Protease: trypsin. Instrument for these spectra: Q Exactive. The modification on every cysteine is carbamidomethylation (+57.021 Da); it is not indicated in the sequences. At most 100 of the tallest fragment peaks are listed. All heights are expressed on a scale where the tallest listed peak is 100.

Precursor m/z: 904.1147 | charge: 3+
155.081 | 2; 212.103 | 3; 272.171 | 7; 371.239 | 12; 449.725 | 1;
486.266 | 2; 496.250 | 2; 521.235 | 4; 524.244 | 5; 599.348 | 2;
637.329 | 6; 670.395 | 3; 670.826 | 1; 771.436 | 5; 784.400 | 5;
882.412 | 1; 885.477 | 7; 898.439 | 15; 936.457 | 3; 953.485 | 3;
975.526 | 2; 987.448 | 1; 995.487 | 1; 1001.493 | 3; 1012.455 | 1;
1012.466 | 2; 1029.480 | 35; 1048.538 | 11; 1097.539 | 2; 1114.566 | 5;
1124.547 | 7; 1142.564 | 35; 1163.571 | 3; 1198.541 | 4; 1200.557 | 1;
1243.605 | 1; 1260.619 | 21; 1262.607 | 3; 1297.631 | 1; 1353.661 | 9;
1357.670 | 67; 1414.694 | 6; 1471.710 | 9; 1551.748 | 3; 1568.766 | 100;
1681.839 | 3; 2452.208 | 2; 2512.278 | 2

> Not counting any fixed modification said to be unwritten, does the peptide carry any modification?
Yes, the peptide has deamidation on N3.

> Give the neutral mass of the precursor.
2709.322 Da, from (m/z − 1.00728) × 3.

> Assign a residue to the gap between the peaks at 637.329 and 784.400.
Observed 147.071, residue mass 147.068, matched to phenylalanine (F).

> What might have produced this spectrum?
GTN[Deamidated]HLLFNMLPGGPPDYNTALDVPR
Assignment confidence: good, 90%

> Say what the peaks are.
- y2, 272.17
- y3, 371.24
- y4, 486.27
- y5, 599.35
- y7, 771.44
- y8, 885.48
- y9, 1048.54
- y10, 1163.57
- y11, 1260.62
- y12, 1357.67
- y13, 1414.69
- y14, 1471.71
- y15, 1568.77
- y16, 1681.84
- b5, 524.24
- b6, 637.33
- b7, 784.40
- b8, 898.44
- b8^2, 449.73
- b9, 1029.48
- b10, 1142.56
- b13, 1353.66
- y12-NH3^2, 670.83
- y15-NH3, 1551.75
- b9-NH3, 1012.46
- b10-H2O, 1124.55
- b19-NH3^2, 1012.47
- a5, 496.25
- a10, 1114.57
- int PG, 155.08
- int PGG, 212.10
- int PGGPPD, 521.24

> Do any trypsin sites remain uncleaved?
Count: 0.

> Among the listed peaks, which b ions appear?
b5, b6, b7, b8, b9, b10 and b13.

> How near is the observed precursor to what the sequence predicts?
The error is +0.1 ppm, given a calculated m/z of 904.1146.

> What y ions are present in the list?
y2, y3, y4, y5, y7, y8, y9, y10, y11, y12, y13, y14, y15 and y16.